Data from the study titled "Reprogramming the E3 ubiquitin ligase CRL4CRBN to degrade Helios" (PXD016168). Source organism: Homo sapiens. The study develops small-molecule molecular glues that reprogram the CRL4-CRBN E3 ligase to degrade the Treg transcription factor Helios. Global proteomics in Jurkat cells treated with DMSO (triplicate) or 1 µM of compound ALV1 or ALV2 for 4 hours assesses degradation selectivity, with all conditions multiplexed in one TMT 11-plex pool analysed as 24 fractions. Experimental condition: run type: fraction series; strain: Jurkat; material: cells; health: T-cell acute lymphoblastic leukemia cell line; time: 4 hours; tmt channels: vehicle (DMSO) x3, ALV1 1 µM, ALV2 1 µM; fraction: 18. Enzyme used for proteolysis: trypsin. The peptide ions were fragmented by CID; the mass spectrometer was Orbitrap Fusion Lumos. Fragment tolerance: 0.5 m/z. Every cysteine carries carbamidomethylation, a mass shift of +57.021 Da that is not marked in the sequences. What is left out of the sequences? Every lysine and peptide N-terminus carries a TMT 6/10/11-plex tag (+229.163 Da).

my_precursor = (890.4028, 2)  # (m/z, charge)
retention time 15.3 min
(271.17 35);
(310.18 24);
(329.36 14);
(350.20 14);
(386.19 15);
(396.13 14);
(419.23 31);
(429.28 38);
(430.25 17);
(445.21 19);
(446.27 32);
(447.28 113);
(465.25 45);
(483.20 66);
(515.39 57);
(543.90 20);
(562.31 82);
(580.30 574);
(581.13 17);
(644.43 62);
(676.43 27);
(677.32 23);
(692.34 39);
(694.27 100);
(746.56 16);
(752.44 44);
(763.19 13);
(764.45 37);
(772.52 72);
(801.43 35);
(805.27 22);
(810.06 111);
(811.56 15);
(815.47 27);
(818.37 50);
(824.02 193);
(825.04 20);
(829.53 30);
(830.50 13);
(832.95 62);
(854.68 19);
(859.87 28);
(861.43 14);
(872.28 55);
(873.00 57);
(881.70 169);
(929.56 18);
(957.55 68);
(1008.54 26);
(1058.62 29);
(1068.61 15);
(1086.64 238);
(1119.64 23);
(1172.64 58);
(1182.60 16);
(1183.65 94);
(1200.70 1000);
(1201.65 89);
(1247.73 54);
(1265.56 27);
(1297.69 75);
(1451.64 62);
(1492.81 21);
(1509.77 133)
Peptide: VGEEQGQENPPDHD (prob. 0.99)
Modifications: only the fixed ones
Calculated mass: 1778.7910 Da
Matched intensity: 77%
Bond coverage: 12 of 13
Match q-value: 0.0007
Taxon: Homo sapiens
Measured neutral mass: 1778.791 Da
Peptide ends: one end was not made by the enzyme
Order taken from the database: G2-E3
Labelled peaks: b9 = 1200.70; y5 = 580.30; b8 = 1086.64; b13²⁺ = 824.02; precursor-H2O²⁺ = 881.70; b12 = 1509.77; y6 = 694.27; b9-NH3 = 1183.65; b9 isotope = 1201.65; y5-H2O = 562.31; b10 = 1297.69; b5 = 772.52; b7 = 957.55; y4 = 483.20; y13 = 1451.64; b4 = 644.43; a9 = 1172.64; b3 = 515.39; y4-H2O = 465.25; y2 = 271.17; a6 = 801.43; b6 = 829.53; a8 = 1058.62; y11 = 1265.56; y6-H2O = 676.43; y9 = 1008.54; b12-NH3 = 1492.81; y5 isotope = 581.13; b9-H2O = 1182.60; b8-H2O = 1068.61; y3 = 386.19; b6 isotope = 830.50